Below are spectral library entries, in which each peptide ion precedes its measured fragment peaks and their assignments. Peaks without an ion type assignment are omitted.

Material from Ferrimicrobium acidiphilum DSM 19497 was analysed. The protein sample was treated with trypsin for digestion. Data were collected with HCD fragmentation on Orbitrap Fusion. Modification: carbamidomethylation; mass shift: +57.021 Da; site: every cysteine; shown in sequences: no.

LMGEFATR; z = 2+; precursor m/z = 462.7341
104.053 2.3 imm. M
120.080 3.1 imm. F
175.119 4.0 y1
187.072 1.2 int(GE)
217.136 35.2 a2
245.132 6.8 b2
302.153 1.5 b3
347.201 3.6 y3
406.191 2.7 y7^2
494.272 16.9 y4
623.317 3.4 y5
680.336 100.0 y6
811.377 31.2 y7
Probability: 0.99

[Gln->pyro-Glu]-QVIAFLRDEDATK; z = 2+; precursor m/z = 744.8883
129.102 13.0 y1-18
147.113 30.1 y1
248.160 23.3 y2
319.197 36.7 y3
324.192 19.4 b3
395.230 32.2 b4
563.269 14.2 y5
735.886 26.1 parent-18^2
926.517 20.2 b8
1170.579 100.0 b10
1241.613 44.8 b11
1342.664 40.9 b12
Probability: 0.98

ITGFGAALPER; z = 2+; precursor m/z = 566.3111
120.081 4.7 imm. F
159.076 1.1 int(TG)
175.119 3.5 y1
177.102 3.9 int(GF-28)
187.144 23.8 a2
197.128 2.9 b2-18
205.097 2.9 int(GF)
215.139 24.2 b2
254.150 14.5 b3-18
262.118 1.7 int(GFG)
272.161 4.9 b3
306.145 3.1 int(TGF)
363.167 2.2 int(TGFG)
384.188 2.8 y3-17
391.235 13.7 a4
401.215 26.1 y3
419.230 3.6 b4
430.736 4.0 y8^2
448.256 1.8 a5
450.242 1.9 y9-18^2
459.246 1.8 y9^2
476.251 1.3 b5
500.766 2.8 y10-18^2
509.770 5.7 y10^2
514.299 16.7 y4
519.293 2.1 a6
529.277 1.9 b6-18
547.291 2.3 b6
557.307 7.8 parent-18^2
585.336 30.2 y5
590.328 1.9 a7
600.317 3.6 b7-18
618.324 4.5 b7
656.373 17.3 y6
713.395 77.9 y7
731.408 2.0 b8
860.464 18.3 y8
917.484 100.0 y9
1000.521 2.8 y10-18
1018.530 34.6 y10
Probability: 0.99